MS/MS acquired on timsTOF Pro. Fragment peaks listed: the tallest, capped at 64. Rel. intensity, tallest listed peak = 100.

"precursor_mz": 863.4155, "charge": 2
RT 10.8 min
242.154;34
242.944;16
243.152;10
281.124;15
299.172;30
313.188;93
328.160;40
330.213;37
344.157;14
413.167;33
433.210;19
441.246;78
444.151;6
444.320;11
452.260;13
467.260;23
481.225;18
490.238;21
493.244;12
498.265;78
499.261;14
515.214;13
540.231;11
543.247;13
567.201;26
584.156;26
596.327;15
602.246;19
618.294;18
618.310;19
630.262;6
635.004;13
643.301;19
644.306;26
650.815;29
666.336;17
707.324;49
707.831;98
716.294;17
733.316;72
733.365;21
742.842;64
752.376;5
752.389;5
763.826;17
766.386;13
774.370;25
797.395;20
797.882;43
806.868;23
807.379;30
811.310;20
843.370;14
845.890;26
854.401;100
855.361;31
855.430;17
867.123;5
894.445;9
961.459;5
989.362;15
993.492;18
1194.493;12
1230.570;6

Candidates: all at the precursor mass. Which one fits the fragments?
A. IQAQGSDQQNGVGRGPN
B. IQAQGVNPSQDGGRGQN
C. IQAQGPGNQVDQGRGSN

C = IQAQGPGNQVDQGRGSN. Matched b and y ions stand at 9 for A, 10 for B and 16 for C.

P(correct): 0.99
Ions assigned: b(2) 242.154, b(3) 313.188, int(QAQ) 328.160, y(4) 433.210, b(4) 441.246, y(5) 490.238, b(5) 498.265, y(6) 618.294, y(13)^2 643.301, y(14)^2 707.324, y(7)-NH3 716.294, y(7) 733.316, y(15)^2 742.842, b(8) 766.386, b(16)^2 797.395, y(16)-H2O^2 797.882, y(16)^2 806.868, precursor-H2O^2 854.401, b(9) 894.445, b(10) 993.492